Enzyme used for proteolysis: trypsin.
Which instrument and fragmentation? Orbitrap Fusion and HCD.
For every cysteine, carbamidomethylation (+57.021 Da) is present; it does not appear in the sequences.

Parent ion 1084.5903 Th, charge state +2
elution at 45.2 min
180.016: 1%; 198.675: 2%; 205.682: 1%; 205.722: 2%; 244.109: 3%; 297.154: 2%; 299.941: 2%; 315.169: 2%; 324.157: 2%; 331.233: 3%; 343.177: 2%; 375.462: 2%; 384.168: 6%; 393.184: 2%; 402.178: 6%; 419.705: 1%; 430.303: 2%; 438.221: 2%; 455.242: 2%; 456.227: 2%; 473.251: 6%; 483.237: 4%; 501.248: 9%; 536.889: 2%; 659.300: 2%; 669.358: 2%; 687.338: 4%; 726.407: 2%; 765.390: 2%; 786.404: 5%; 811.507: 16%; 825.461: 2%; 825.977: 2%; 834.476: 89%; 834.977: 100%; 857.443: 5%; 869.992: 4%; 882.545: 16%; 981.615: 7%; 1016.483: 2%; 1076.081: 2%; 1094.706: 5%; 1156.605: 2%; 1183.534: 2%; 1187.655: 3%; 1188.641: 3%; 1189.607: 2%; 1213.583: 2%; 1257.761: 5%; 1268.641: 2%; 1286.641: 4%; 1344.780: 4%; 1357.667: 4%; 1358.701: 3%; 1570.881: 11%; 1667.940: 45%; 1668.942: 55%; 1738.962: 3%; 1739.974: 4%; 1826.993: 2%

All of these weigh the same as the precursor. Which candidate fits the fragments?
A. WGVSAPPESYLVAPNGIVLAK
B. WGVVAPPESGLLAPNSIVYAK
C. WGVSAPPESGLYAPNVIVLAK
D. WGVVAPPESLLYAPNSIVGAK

Choose A, WGVSAPPESYLVAPNGIVLAK. Matched b and y ions: 18 for A, 2 for B, 12 for C and 2 for D.

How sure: confident, 99%
Ion assignments: 244.109 = b2 | 315.169 = int GVSA | 324.157 = int PPE | 331.233 = y3 | 343.177 = b3 | 430.303 = y4 | 473.251 = a5 | 483.237 = b5-H2O | 501.248 = b5 | 687.338 = int PPESYL | 811.507 = y8 | 825.461 = y16-H2O²⁺ | 834.476 = y16²⁺ | 834.977 = y16²⁺ isotope | 869.992 = y17²⁺ | 882.545 = y9 | 981.615 = y10 | 1076.081 = parent-NH3²⁺ | 1094.706 = y11 | 1257.761 = y12 | 1268.641 = b12-H2O | 1286.641 = b12 | 1344.780 = y13 | 1357.667 = b13 | 1570.881 = y15 | 1667.940 = y16 | 1668.942 = y16 isotope | 1738.962 = y17 | 1739.974 = y17 isotope